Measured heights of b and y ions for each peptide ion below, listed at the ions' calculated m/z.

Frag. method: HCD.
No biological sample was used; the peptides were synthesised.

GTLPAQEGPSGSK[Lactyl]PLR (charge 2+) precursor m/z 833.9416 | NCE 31
159.076	18	b2+
175.119	37	y1+
272.160	12	b3+
288.203	8	y2+
385.256	50	y3+
550.291	1	y10++
585.372	14	y4+
614.320	15	y11++
641.817	1	b13++
672.404	6	y5+
690.344	14	b14++
697.352	2	b7+
698.365	80	y13++
729.425	11	y6+
754.373	3	b8+
754.907	11	y14++
816.457	4	y7+
913.510	46	y8+
970.532	100	y9+
1099.574	42	y10+
1227.633	9	y11+
1282.627	2	b13+
1298.670	16	y12+
1395.723	17	y13+

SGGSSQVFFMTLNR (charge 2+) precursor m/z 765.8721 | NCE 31
145.061	13	b2+
175.119	56	y1+
202.082	6	b3+
289.162	13	y2+
376.146	6	b5+
402.246	10	y3+
503.294	43	y4+
504.205	13	b6+
514.273	4	y8++
603.273	12	b7+
634.334	24	y5+
665.335	8	y11++
750.342	4	b8+
781.403	45	y6+
928.471	100	y7+
1155.598	23	y9+
1242.630	10	y10+
1329.662	1	y11+
1386.683	1	y12+

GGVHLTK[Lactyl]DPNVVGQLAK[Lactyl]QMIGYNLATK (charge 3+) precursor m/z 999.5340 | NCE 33
147.113	19	y1+
214.119	8	b3+
248.160	23	y2+
319.198	35	y3+
351.178	15	b4+
432.282	16	y4+
440.730	5	b8++
464.262	19	b5+
489.256	6	b9++
546.278	23	b10++
546.325	30	y5+
565.309	11	b6+
595.812	73	b11++
645.346	18	b12++
673.857	6	b13++
709.388	23	y6+
737.886	12	b14++
765.425	16	b7+
766.409	100	y7+
794.428	7	b15++
829.947	7	b16++
879.493	49	y8+
880.452	82	b8+
977.505	8	b9+
1010.534	48	y9+
1010.548	48	y18++
1091.548	44	b10+
1138.593	44	y10+
1190.616	50	b11+
1289.685	59	b12+
1339.702	16	b24++
1346.706	15	b13+
1409.746	33	y12+
1474.765	18	b14+
1522.830	8	y13+
1587.849	10	b15+
1658.886	10	b16+
1707.910	10	y15+
1806.978	6	y16+

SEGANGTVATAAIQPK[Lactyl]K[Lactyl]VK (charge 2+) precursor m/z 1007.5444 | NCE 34
147.113	3	y1+
217.082	6	b2+
274.103	11	b3+
345.140	3	b4+
446.297	16	y3+
646.413	4	y4+
743.466	100	y5+
871.525	15	y6+
984.609	15	y7+
1055.646	17	y8+
1126.683	24	y9+
1227.731	26	y10+
1298.768	31	y11+
1397.836	13	y12+

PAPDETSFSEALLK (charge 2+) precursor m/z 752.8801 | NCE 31
147.113	37	y1+
169.097	56	b2+
260.197	23	y2+
266.150	5	b3+
373.281	12	y3+
381.177	8	b4+
444.318	7	y4+
510.219	8	b5+
573.361	8	y5+
611.267	2	b6+
660.393	22	y6+
668.835	100	y12++
698.299	3	b7+
704.354	20	y13++
807.461	17	y7+
845.368	1	b8+
894.493	34	y8+
932.400	1	b9+
995.541	40	y9+
1061.442	2	b10+
1124.583	23	y10+
1132.479	4	b11+
1239.610	36	y11+
1245.563	2	b12+
1336.663	37	y12+
1407.700	5	y13+

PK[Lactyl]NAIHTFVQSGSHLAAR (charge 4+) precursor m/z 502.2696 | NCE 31
175.119	100	y1+
284.172	31	y5++
298.176	32	b2+
317.193	77	y3+
356.198	17	y7++
367.203	77	b6++
412.219	8	b3+
417.727	27	b7++
430.277	64	y4+
463.744	12	y9++
470.913	15	y13+++
483.256	41	b4+
491.261	26	b8++
513.278	16	y10++
532.286	38	y15+++
540.795	22	b9++
567.336	33	y5+
586.812	7	y11++
596.340	33	b5+
604.825	10	b10++
637.006	30	y17+++
637.336	12	y12++
654.368	4	y6+
676.852	20	b12++
705.865	2	y13++
720.367	13	b13++
798.422	69	y8+
834.447	4	b7+
926.480	25	y9+
981.515	2	b8+
1025.549	3	y10+
1172.617	12	y11+
1273.665	4	y12+
1352.696	3	b12+

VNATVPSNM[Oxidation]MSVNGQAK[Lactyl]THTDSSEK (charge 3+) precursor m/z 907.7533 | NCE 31
147.113	29	y1+
214.119	94	b2+
276.155	9	y2+
285.156	23	b3+
386.203	33	b4+
450.219	34	y4+
485.272	12	b5+
565.246	25	y5+
588.281	16	y10++
666.294	13	y6+
680.821	14	y12++
737.842	6	y13++
803.353	21	y7+
896.413	7	y16++
904.401	12	y8+
909.430	25	b17++
1070.468	7	y19++
1104.517	14	y9+
1118.994	100	y20++
1168.528	5	y21++
1175.554	7	y10+
1360.634	15	y12+
1361.619	14	b13+
1474.677	18	y13+
1660.777	4	y15+